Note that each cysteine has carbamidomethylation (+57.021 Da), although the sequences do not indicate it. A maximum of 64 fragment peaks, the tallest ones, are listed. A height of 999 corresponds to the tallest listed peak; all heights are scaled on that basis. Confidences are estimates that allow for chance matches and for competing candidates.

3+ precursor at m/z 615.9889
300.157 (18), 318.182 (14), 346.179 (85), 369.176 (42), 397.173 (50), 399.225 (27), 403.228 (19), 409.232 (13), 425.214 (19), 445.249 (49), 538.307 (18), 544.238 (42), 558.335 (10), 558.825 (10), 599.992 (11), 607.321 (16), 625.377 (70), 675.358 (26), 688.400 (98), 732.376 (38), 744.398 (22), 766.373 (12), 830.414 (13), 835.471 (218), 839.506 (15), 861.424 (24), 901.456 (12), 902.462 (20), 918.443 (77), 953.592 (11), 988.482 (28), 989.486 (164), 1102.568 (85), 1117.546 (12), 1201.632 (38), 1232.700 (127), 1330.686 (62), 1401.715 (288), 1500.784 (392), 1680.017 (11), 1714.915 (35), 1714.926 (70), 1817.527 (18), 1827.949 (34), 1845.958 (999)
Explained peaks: 425.21 [y(3)+ +YSR]; 675.36 [y(5)+ +HL]; 732.38 [y(6)+ +G]; 861.42 [y(7)+ +E]; 918.44 [y(8)+ +G]; 989.49 [y(9)+ +A]; 1102.57 [y(10)+ +L]; 1201.63 [y(11)+ +V]; 1330.69 [y(12)+ +E]; 1401.72 [y(13)+ +A]; 1500.78 [y(14)+ +V]; 1714.92 [y(15)+ +K[hydroxyisobutyryl]]; 346.18 [b(2)+ +MK[hydroxyisobutyryl]]; 445.25 [b(3)+ +V]; 744.40 [b(6)+ +AEV]; 318.18 [a(2)+]; 1845.96 [p+]; 300.16 [int(VAE)]; 399.23 [int(VAEV)]
Putative peptide: MK[hydroxyisobutyryl]VAEVLAGEGHLYSR
Match confidence: high
Modified residues: hydroxyisobutyrylation on K2
Mass error: -0.3 ppm
Share of listed intensity explained: 71%
Bond coverage: 12 of 15
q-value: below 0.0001
Observed mass: 1844.945 Da
Order not shown by the fragments: H12-L13, Y14-R16

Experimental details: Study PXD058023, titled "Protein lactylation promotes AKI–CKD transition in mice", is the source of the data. The origin of the sample is Mus musculus. Experimental condition: material: kidney. The proteins were cleaved with trypsin. MS used: timsTOF Pro. Processing: isotope clusters collapsed and converted to charge 1; other peaks left as measured.